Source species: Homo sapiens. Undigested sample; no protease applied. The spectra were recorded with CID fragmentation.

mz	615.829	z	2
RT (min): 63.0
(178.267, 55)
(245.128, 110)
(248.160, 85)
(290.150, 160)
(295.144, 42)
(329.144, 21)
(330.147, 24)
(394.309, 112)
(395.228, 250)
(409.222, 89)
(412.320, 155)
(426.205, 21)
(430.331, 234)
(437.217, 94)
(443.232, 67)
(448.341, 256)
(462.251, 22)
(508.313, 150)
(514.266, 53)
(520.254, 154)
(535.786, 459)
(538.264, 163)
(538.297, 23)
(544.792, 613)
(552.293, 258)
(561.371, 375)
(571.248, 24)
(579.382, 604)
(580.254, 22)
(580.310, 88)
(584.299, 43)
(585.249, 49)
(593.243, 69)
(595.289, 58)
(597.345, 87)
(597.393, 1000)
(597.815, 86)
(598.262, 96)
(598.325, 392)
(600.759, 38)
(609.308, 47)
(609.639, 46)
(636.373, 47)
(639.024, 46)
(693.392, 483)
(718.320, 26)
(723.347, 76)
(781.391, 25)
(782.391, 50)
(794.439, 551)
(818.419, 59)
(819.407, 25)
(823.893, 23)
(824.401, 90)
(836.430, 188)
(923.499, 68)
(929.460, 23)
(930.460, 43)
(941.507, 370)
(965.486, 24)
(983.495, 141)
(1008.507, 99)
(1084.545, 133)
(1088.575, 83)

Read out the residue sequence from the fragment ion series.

The precursor at m/z 615.829, charge 2+, has a neutral mass of 1229.643 Da.

Here is the y series, read from the C-terminus and starting from water plus a proton (19.018):
y2 248.160: +229.142 = possibly K + T (order not shown)
y3 395.228: +147.068 = F
y4 508.313: +113.085 = L/I
y5 636.373: +128.060 = Q
y6 693.392: +57.019 = G
y7 794.439: +101.047 = T
y8 941.507: +147.068 = F
y9 1088.575: +147.068 = F
Remaining mass between the last y ion and MH+: 142.08 = maybe A + A

b series | from N-terminus | start H+ (1.007):
b ion 290.150: +289.143 = residues left unassigned
b ion 437.217: +147.067 = F
b ion 538.264: +101.047 = T
b ion 595.289: +57.025 = G
b ion 723.347: +128.058 = Q
b ion 836.430: +113.083 = L/I
b ion 983.495: +147.065 = F
b ion 1084.545: +101.050 = T
From the final b ion to the whole peptide (MH+ minus water): 128.10 = K

What the steps support is [142.08 Da]FFTGQLFTK; they leave the rest open. Each L may be isoleucine.

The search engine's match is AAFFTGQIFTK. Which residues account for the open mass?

The gap of 142.08 is AA, calculated 142.074.
Its calculated mass is 1229.644 Da, and the precursor gives 1229.643.

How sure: high
Interpreted peaks:
544.792 y9^2
794.439 y7
693.392 y6
535.786 y9-H2O^2
941.507 y8
395.228 y3
836.430 b8
538.264 b5
290.150 b3
520.254 b5-H2O
508.313 y4
983.495 b9
1084.545 b10
437.217 b4
409.222 a4
580.310 y10^2
248.160 y2
1088.575 y9
723.347 b7
923.499 y8-H2O
818.419 b8-H2O
595.289 b6
636.373 y5
295.144 FF internal
819.407 b8-NH3
965.486 b9-H2O
462.251 y8-H2O^2